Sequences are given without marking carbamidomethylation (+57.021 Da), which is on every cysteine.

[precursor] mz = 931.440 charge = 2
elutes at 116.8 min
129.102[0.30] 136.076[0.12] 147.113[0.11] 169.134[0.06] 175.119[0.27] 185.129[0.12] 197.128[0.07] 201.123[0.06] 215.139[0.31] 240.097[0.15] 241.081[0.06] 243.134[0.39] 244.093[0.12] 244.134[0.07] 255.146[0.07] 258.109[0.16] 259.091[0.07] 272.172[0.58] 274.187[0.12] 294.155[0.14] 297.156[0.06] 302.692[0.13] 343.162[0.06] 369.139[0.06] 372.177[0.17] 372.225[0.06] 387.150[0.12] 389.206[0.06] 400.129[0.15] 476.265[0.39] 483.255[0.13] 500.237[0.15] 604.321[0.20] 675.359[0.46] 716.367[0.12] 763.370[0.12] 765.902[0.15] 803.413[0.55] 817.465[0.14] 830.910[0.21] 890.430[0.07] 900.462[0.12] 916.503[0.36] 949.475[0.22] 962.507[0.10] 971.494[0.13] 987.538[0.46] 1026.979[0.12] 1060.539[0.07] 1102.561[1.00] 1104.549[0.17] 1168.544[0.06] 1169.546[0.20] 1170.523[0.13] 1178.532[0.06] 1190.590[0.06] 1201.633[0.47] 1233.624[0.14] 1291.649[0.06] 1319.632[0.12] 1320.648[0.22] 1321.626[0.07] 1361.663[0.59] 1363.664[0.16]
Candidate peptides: {"LEEQCVDALQAQGFPR via the M+1 peak": "80%", "LEEQ[Deamidated]CVDALQAQGFPR": "10%"}
Protein match: 5-oxoprolinase (OPLAH, O14841)
Residues: 554-569
Precursor neutral mass: 1860.865 Da (M+1 peak)
Ion assignments (top candidate): 175.119: y1; 272.172: y2; 476.265: y4; 604.321: y5; 675.359: y6; 803.413: y7; 916.503: y8; 987.538: y9; 1102.561: y10; 1201.633: y11; 1361.663: y12; 243.134: b2; 372.177: b3; 500.237: b4; 255.146: y2-NH3; 215.139: a2; 185.129: int AL; 240.097: int EQ-H2O; 241.081: int EE-H2O; 258.109: int EQ; 259.091: int EE; 369.139: int EEQ-H2O; 387.150: int EEQ

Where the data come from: Biological source: Homo sapiens. Experimental condition: strain: OVISE; material: cultured cells; genotype: ARID1A mutant with tet-inducible wild-type ARID1A; treatment: vehicle (DMSO); time: 96 h; medium: RPMI 1640 with 10% fetal calf serum. Proteolytic enzyme: trypsin. Which fragmentation method? HCD.